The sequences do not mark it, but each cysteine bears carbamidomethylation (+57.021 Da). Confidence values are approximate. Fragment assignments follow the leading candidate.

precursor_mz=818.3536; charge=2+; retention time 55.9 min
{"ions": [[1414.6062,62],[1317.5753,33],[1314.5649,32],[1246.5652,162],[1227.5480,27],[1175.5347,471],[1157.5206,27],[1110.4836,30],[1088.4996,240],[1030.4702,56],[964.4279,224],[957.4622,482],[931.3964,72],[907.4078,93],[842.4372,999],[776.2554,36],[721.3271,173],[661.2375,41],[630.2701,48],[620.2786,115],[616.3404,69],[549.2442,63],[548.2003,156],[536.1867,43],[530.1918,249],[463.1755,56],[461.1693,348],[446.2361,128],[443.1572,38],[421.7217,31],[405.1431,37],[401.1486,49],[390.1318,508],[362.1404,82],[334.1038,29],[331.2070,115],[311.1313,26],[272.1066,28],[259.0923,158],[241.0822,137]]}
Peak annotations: 241.0822: b2-H2O | 259.0923: b2 | 331.2070: y3 | 334.1038: internal SMD | 362.1404: a3 | 390.1318: b3 | 405.1431: internal ASMD | 421.7217: y8²⁺ | 443.1572: b4-H2O | 446.2361: y4 | 461.1693: b4 | 530.1918: b5-H2O | 548.2003: b5 | 616.3404: y6 | 661.2375: b6-H2O | 776.2554: b7-H2O | 842.4372: y8 | 957.4622: y9 | 1088.4996: y10 | 1157.5206: y11-H2O | 1175.5347: y11 | 1246.5652: y12
Best candidate: [Acetyl]-SEMASMDPEGIDGVR - 0.99
Modified residues: acetylation on the N-terminus
Theoretical neutral mass: 1634.6916 Da
Bond coverage: 9 of 14
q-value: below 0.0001
Order not fixed by the main ion series: S1-E2, P8-E9, G10-I11, G13-R15

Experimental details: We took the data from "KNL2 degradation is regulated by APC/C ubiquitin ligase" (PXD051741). Organism(s): Arabidopsis thaliana. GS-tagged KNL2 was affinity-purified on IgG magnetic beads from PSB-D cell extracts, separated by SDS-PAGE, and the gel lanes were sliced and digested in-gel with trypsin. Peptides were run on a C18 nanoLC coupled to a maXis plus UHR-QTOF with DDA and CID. The sample: extract: IgG bead affinity purification, in-gel tryptic digest. The digest was prepared with trypsin. Instrument | maXis.